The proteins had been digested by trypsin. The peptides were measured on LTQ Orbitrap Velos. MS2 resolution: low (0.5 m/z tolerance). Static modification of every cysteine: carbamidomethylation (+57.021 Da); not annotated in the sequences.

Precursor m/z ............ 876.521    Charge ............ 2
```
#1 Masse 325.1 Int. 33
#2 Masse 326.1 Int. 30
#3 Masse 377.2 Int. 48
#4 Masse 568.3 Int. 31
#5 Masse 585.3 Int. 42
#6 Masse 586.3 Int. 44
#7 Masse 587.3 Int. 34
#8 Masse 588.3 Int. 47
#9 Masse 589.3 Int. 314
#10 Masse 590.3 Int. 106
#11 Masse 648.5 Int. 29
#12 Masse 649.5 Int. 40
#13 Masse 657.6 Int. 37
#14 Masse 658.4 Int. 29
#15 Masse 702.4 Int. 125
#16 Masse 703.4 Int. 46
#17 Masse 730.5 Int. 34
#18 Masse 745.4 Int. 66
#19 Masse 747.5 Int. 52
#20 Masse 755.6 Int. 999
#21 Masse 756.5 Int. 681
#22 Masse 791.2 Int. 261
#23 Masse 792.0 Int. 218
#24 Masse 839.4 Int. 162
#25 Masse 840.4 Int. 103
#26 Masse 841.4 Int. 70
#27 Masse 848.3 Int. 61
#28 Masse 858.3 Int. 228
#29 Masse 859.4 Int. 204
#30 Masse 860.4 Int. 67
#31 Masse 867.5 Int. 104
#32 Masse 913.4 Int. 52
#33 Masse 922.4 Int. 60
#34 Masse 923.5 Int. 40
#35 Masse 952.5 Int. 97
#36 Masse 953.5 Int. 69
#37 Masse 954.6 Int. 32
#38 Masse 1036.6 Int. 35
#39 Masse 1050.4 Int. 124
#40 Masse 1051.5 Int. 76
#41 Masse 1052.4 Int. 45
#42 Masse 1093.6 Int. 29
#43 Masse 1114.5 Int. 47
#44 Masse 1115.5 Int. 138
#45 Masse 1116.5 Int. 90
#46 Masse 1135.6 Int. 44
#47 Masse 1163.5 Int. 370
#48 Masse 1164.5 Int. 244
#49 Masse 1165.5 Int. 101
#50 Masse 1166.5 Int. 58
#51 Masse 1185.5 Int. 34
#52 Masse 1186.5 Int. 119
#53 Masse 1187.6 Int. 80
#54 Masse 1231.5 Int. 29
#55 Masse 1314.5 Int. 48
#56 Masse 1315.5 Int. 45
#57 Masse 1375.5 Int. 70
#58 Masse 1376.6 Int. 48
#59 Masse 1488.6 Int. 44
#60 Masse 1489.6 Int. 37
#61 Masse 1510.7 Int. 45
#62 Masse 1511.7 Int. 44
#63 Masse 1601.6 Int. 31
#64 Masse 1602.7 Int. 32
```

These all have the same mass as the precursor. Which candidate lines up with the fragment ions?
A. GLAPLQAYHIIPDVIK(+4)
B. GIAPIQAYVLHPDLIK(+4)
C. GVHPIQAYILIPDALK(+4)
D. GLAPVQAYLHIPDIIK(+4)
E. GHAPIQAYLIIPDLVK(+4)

The answer is D, GLAPVQAYLHIPDIIK(+4). Matched b and y ions stand at 8 for A, 13 for B, 4 for C, 19 for D and 3 for E.

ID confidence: 99%
Assigned peaks: {"377.2": "y3", "589.3": "y5", "702.4": "y6", "839.4": "y7", "952.5": "y8", "1115.5": "y9", "1186.5": "y10", "755.6": "y13++", "791.2": "y14++", "913.4": "b9", "1050.4": "b10", "1163.5": "b11", "1375.5": "b13", "1488.6": "b14", "1601.6": "b15", "1135.6": "a11", "867.5": "prec-H2O++", "590.3": "y5 isotope", "703.4": "y6 isotope", "840.4": "y7 isotope", "953.5": "y8 isotope", "1051.5": "b10 isotope", "1116.5": "y9 isotope", "1164.5": "b11 isotope", "1187.6": "y10 isotope", "1376.6": "b13 isotope", "1489.6": "b14 isotope", "1602.7": "b15 isotope"}